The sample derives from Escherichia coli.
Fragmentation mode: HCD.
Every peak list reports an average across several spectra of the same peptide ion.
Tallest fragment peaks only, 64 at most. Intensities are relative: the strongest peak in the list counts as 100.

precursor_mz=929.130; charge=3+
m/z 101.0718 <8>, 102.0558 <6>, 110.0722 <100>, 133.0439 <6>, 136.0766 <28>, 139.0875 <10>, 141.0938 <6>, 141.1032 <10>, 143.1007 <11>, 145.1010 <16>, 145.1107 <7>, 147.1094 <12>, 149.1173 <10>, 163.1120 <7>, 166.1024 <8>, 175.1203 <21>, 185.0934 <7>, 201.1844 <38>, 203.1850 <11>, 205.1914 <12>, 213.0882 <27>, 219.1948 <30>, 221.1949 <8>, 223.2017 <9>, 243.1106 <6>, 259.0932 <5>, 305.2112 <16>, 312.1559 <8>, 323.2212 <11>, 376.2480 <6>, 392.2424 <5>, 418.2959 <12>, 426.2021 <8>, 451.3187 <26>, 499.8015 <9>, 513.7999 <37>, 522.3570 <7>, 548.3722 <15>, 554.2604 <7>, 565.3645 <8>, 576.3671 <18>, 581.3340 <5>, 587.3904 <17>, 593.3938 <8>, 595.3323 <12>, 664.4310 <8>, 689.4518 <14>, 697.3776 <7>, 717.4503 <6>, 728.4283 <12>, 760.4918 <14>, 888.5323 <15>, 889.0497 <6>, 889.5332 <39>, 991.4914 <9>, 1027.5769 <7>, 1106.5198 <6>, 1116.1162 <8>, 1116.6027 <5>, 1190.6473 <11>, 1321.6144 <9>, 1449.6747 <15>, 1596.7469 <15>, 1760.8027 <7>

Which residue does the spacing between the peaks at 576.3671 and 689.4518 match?
A gap of 113.0847 fits leucine or isoleucine (L/I), residue mass 113.0841.

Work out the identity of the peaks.
110.0722 -> imm. H, 889.5332 -> b(6), 513.7999 -> b(7)(2+), 136.0766 -> imm. Y, 175.1203 -> y(1), 576.3671 -> b(3), 587.3904 -> y(5), 305.2112 -> tag ion, 1596.7469 -> y(14), 1449.6747 -> y(13), 548.3722 -> a(3), 760.4918 -> b(5), 689.4518 -> b(4), 595.3323 -> b(8)(2+), 991.4914 -> y(8), 1321.6144 -> y(11), 101.0718 -> imm. Q, 697.3776 -> b(10)(2+), 1106.5198 -> y(9), 102.0558 -> imm. E, 133.0439 -> imm. C(cam), 392.2424 -> b(1)

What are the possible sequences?
(+304.21)-SLALAEHYFGASQDC(+57.02)EDSILVR [99%]

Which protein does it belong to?
DNA-binding transcriptional dual regulator NagC (nagC, P0AF20), residues 198 to 219.

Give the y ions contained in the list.
y1, y5, y8, y9, y11, y13 and y14.